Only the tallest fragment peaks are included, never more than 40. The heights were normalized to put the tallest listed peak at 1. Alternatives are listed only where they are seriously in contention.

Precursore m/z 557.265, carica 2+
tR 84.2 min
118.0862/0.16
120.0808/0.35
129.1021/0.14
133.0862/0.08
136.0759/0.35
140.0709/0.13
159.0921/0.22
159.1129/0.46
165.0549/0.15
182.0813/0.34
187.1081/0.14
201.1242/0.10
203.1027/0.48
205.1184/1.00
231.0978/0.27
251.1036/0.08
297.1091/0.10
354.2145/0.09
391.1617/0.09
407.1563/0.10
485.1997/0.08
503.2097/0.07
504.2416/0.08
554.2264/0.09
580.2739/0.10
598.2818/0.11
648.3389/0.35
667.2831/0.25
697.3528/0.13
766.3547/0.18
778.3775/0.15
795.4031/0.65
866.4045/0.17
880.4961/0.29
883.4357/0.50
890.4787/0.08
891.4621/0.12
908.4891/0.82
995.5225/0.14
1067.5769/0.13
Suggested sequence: TEWDDIHVV, 0.98
Intensity explained: 20% | Cleavages seen: 4 of 8 | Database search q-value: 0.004 | Source protein: Rho GTPase-activating protein 9 (ARHGAP9, Q9BRR9) | Position in protein: 622-630 | Precursor neutral mass: 1112.515 Da
Fragment assignments:
* 118.0862 = y1
* 159.0921 = W immonium
* 203.1027 = a2
* 231.0978 = b2
* 354.2145 = y3
* 697.3528 = y6
* 883.4357 = y7

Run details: organism=Homo sapiens. HLA class I immunopeptidomics of primary colorectal tumours was combined with matched RNA-seq. The aim was to find tumour-associated and aberrantly expressed tumour-specific antigens, and to test whether microsatellite-stable tumours are antigen poor compared with microsatellite-unstable ones. Each tumour gave one immunoprecipitation, injected twice. Sample conditions: material: primary tumor tissue (large intestine); clinical group: mucinous adenocarcinoma; extract: HLA class I peptides (W6/32 immunoprecipitation). Note that the peptides were measured with no protease digestion. Tandem mass spectra were obtained on Orbitrap Ascend.